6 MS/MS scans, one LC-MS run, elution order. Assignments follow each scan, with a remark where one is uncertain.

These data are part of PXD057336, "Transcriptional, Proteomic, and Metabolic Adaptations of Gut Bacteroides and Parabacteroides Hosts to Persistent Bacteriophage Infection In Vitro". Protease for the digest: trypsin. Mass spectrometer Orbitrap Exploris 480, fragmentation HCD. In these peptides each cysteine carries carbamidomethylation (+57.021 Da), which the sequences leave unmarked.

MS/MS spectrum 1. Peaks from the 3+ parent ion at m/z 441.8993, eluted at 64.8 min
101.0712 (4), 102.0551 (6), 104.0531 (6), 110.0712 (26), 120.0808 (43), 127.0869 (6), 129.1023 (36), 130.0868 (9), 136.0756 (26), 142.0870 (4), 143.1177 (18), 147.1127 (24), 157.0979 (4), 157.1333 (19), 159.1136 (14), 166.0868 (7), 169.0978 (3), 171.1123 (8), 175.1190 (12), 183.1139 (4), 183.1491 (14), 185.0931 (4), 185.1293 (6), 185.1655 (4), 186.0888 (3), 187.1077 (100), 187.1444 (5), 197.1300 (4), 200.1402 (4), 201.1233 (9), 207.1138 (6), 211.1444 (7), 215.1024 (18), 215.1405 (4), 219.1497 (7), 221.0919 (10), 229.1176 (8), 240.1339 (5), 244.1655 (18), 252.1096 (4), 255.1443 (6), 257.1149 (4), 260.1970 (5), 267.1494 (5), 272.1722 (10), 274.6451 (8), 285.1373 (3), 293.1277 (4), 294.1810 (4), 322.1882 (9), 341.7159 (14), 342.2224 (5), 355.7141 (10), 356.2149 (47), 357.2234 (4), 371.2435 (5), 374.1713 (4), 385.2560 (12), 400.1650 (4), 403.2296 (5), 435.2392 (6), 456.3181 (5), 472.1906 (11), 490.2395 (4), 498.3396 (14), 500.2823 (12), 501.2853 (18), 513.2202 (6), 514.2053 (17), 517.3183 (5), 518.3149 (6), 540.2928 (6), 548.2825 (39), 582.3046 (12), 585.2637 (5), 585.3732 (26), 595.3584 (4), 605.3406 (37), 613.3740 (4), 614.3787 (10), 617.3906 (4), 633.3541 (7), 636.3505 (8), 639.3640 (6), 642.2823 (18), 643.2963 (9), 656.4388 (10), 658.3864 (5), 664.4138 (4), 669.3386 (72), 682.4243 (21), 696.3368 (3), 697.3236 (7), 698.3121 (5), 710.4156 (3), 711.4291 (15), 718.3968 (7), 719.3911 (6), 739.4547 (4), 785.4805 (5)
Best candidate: HN(deam)FNAGPSILPR (50%); alternatively HNFN(deam)AGPSILPR (45%)
The site of the modification is ambiguous.
Fragment ions for the first candidate: 110.0712 -> immonium H | 120.0808 -> immonium F | 175.1190 -> y1 | 255.1443 -> y2-NH3 | 272.1722 -> y2 | 293.1277 -> b5++ | 341.7159 -> y6++ | 385.2560 -> y3 | 400.1650 -> b3 | 498.3396 -> y4 | 514.2053 -> b4 | 585.3732 -> y5 | 664.4138 -> y6-H2O | 682.4243 -> y6 | 739.4547 -> y7

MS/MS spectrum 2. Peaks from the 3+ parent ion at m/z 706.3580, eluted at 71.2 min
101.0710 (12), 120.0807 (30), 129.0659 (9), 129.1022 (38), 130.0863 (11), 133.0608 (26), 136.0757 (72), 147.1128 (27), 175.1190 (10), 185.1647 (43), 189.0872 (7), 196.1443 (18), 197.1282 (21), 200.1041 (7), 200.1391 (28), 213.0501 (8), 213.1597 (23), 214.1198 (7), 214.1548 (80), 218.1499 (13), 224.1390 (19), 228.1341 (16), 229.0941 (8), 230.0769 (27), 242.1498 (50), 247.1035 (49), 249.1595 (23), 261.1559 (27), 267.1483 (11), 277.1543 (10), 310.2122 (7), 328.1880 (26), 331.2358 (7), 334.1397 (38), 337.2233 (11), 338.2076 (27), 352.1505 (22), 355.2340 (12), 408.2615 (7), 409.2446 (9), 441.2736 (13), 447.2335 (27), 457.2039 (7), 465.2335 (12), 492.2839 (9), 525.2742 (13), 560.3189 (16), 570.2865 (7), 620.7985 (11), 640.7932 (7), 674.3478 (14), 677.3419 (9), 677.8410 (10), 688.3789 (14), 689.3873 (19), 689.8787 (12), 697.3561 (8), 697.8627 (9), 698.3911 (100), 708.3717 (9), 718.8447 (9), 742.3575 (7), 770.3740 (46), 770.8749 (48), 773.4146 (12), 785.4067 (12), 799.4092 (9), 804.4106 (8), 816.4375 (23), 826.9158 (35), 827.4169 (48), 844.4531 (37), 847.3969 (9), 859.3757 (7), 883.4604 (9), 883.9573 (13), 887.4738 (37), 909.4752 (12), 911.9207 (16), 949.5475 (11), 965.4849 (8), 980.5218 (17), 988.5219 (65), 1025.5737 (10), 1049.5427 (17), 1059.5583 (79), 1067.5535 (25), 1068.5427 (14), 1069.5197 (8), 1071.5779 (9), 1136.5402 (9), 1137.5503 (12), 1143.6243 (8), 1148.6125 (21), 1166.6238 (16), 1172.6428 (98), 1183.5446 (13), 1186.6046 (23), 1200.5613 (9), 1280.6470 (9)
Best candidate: STYIIGEIGQNHN(deam)GSVDIAK (95%)
Molecular formula: C91H145N25O33
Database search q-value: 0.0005
Fragment ions: 101.0710 -> immonium Q | 129.1022 -> y1-H2O | 130.0863 -> y1-NH3 | 136.0757 -> immonium Y | 147.1128 -> y1 | 189.0872 -> b2 | 200.1391 -> y2-H2O | 218.1499 -> y2 | 331.2358 -> y3 | 334.1397 -> b3-H2O | 352.1505 -> b3 | 465.2335 -> b4 | 620.7985 -> y12++ | 677.3419 -> y13++ | 677.8410 -> y13++ isotope | 689.3873 -> y7 | 770.3740 -> y15++ | 770.8749 -> y15++ isotope | 804.4106 -> y8 | 826.9158 -> y16++ | 827.4169 -> y16++ isotope | 883.4604 -> y17++ | 883.9573 -> y17++ isotope

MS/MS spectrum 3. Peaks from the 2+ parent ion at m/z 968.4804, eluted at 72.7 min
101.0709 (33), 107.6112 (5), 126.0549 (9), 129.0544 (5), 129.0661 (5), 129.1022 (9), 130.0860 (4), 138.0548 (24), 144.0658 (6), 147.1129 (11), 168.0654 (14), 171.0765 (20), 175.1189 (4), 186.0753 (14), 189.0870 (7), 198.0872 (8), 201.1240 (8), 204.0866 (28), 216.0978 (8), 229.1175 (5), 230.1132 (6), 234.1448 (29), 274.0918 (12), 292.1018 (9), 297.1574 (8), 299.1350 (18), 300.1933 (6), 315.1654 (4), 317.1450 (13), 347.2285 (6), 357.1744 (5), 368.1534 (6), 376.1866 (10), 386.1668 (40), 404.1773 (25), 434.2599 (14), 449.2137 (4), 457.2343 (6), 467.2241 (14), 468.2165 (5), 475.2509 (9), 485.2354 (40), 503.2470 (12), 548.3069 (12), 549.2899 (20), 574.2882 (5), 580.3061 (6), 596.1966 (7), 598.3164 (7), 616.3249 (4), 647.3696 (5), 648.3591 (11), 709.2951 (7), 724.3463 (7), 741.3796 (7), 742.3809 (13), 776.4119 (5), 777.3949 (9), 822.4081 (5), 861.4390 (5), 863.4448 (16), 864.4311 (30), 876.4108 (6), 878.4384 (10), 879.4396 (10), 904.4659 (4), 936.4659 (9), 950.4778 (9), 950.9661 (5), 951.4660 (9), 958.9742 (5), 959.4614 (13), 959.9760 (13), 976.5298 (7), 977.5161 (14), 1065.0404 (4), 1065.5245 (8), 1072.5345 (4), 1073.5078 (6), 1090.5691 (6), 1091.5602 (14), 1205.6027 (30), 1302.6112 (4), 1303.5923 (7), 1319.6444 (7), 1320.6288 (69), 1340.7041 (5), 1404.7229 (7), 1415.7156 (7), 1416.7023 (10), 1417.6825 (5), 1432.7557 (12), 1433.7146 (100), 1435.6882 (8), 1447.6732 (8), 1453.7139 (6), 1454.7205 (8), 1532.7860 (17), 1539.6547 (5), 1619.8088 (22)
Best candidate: STQSVLDNNLSEVN(deam)SISK (75%); alternatively STQSVLDNN(deam)LSEVNSISK (15%); alternatively STQSVLDN(deam)NLSEVNSISK (5%)
The site of the modification is ambiguous.
Fragment ions for the first candidate: 101.0709 -> immonium Q | 129.1022 -> y1-H2O | 130.0860 -> y1-NH3 | 147.1129 -> y1 | 171.0765 -> b2-H2O | 189.0870 -> b2 | 198.0872 -> int(QS-H2O) | 201.1240 -> int(LS) | 216.0978 -> int(QS) | 229.1175 -> int(LD) | 230.1132 -> int(TQ) | 234.1448 -> y2 | 297.1574 -> int(QSV-H2O) | 299.1350 -> b3-H2O | 300.1933 -> int(SVL) | 315.1654 -> int(QSV) | 317.1450 -> b3 | 347.2285 -> y3 | 386.1668 -> b4-H2O | 404.1773 -> b4 | 434.2599 -> y4 | 475.2509 -> a5 | 485.2354 -> b5-H2O | 503.2470 -> b5 | 549.2899 -> y5 | 598.3164 -> b6-H2O | 616.3249 -> b6 | 648.3591 -> y6 | 777.3949 -> y7 | 864.4311 -> y8 | 959.9760 -> prec-NH3++ | 977.5161 -> y9 | 1072.5345 -> b10 | 1091.5602 -> y10 | 1205.6027 -> y11 | 1302.6112 -> y12-H2O | 1303.5923 -> y12-NH3 | 1320.6288 -> y12 | 1415.7156 -> y13-H2O | 1433.7146 -> y13 | 1532.7860 -> y14 | 1619.8088 -> y15

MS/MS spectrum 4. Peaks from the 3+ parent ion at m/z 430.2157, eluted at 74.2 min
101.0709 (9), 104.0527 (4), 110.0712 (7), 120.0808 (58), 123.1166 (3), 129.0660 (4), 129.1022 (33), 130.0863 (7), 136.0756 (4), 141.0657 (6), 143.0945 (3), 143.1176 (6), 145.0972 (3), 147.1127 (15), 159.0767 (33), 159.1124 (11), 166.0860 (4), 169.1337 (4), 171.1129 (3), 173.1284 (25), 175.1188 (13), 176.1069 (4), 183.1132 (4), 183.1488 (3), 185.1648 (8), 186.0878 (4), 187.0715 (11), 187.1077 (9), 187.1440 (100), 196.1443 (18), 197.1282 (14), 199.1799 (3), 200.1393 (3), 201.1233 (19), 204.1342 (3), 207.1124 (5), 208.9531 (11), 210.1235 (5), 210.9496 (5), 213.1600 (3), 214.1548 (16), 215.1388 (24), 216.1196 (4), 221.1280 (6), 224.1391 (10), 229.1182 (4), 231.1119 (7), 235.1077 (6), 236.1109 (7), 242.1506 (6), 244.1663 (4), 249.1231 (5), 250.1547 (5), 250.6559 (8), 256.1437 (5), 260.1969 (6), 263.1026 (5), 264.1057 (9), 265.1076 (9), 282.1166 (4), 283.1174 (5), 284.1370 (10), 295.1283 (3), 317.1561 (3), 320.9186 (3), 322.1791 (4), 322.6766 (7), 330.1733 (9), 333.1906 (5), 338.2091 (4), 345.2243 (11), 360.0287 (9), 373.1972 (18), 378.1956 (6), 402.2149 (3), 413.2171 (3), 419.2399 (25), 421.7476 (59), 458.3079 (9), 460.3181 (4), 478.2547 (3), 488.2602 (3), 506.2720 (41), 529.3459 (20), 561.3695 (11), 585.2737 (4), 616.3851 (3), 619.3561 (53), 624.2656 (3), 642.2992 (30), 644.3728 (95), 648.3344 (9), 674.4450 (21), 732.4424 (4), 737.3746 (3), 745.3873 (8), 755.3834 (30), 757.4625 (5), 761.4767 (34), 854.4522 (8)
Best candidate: DAFTVLGFD(-h2o)HGK (70%)
Fragment ions: 110.0712 -> immonium H | 120.0808 -> immonium F | 129.1022 -> y1-H2O | 130.0863 -> y1-NH3 | 147.1127 -> y1 | 159.0767 -> a2 | 187.0715 -> b2 | 187.1077 -> y2-NH3 | 204.1342 -> y2 | 284.1370 -> y5-H2O++ | 378.1956 -> y7++ | 478.2547 -> y9++ | 585.2737 -> y5 | 642.2992 -> y6 | 737.3746 -> y7-H2O | 755.3834 -> y7 | 854.4522 -> y8

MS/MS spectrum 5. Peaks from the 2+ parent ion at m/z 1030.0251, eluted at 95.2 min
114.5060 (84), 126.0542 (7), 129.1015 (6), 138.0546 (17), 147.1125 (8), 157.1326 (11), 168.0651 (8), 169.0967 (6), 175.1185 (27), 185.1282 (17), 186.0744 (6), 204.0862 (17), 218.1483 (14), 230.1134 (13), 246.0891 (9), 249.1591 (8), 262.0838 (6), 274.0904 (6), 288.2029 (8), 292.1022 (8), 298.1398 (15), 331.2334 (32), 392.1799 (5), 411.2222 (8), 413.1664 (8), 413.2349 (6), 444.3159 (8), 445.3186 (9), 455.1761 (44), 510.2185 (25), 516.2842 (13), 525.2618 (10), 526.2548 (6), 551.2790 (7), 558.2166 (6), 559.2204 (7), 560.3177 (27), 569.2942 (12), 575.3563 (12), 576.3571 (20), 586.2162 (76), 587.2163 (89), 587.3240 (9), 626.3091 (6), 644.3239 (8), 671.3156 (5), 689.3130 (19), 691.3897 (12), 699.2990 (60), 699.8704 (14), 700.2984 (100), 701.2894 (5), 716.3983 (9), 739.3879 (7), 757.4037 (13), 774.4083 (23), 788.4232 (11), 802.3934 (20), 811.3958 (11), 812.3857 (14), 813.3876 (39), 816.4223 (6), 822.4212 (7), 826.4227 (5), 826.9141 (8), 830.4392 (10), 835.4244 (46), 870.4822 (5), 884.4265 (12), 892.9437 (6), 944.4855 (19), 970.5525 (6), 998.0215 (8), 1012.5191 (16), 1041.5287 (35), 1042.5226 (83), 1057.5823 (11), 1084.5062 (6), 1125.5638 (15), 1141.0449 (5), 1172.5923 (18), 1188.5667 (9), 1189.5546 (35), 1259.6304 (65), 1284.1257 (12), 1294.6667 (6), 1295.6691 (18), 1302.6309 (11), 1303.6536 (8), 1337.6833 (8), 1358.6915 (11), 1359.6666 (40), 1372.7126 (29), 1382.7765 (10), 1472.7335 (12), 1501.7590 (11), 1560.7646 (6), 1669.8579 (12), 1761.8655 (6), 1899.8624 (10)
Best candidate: AIIDSSLGIM(ox)PENN(deam)GEIIR (80%); alternatively AIIDSSLGIM(ox)PEN(deam)NGEIIR (15%)
The site of the modification is ambiguous.
Fragment ions for the first candidate: 157.1326 -> a2 | 175.1185 -> y1 | 185.1282 -> b2 | 288.2029 -> y2 | 413.2349 -> b4 | 569.2942 -> b6-H2O | 671.3156 -> y12-H2O++ | 739.3879 -> b8-H2O | 757.4037 -> b8 | 816.4223 -> y7 | 870.4822 -> b9 | 998.0215 -> prec-CH4SO++ | 1042.5226 -> y9 | 1189.5546 -> y10 | 1302.6309 -> y11 | 1359.6666 -> y12 | 1472.7335 -> y13 | 1761.8655 -> y16

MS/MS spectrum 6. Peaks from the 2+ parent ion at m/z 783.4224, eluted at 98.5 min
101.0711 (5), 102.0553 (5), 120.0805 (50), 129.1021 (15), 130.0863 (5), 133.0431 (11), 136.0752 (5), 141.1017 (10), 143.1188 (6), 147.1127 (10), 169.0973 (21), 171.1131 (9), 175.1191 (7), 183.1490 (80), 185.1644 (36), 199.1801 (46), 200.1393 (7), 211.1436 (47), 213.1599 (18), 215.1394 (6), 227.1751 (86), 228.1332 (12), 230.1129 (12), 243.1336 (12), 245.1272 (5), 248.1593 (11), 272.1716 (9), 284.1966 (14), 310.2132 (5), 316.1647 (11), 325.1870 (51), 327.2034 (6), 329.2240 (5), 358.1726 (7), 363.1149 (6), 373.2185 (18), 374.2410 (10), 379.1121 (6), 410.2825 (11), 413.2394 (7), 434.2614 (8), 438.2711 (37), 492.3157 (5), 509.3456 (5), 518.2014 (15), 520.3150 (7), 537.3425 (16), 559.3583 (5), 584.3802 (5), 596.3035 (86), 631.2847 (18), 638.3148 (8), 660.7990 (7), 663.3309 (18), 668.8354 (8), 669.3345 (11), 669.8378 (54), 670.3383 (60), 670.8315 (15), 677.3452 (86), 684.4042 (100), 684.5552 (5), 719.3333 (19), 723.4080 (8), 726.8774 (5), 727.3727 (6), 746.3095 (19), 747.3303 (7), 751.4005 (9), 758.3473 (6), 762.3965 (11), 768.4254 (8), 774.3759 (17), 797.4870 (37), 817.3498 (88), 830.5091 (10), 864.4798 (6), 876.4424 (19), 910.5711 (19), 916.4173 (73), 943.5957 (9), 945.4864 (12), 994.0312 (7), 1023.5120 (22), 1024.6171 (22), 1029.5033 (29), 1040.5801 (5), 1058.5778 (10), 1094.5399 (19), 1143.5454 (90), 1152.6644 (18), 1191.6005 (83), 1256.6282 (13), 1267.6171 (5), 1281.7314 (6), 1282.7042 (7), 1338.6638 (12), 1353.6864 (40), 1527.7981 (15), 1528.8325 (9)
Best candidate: LVPINLVADICGN(-nh3)GK (65%)
Fragment ions: 129.1021 -> y1-H2O | 130.0863 -> y1-NH3 | 133.0431 -> immonium C(cam) | 147.1127 -> y1 | 185.1644 -> a2 | 213.1599 -> b2 | 284.1966 -> int(LVA) | 310.2132 -> b3 | 325.1870 -> int(PIN) | 327.2034 -> int(NLV) | 358.1726 -> y4 | 438.2711 -> int(PINL) | 509.3456 -> a5 | 518.2014 -> y5 | 520.3150 -> b5-NH3 | 537.3425 -> b5 | 631.2847 -> y6 | 668.8354 -> y13-NH3++ | 669.3345 -> y13-NH3++ isotope | 677.3452 -> y13++ | 726.8774 -> y14++ | 727.3727 -> y14++ isotope | 746.3095 -> y7 | 817.3498 -> y8 | 916.4173 -> y9 | 1029.5033 -> y10 | 1143.5454 -> y11 | 1256.6282 -> y12 | 1353.6864 -> y13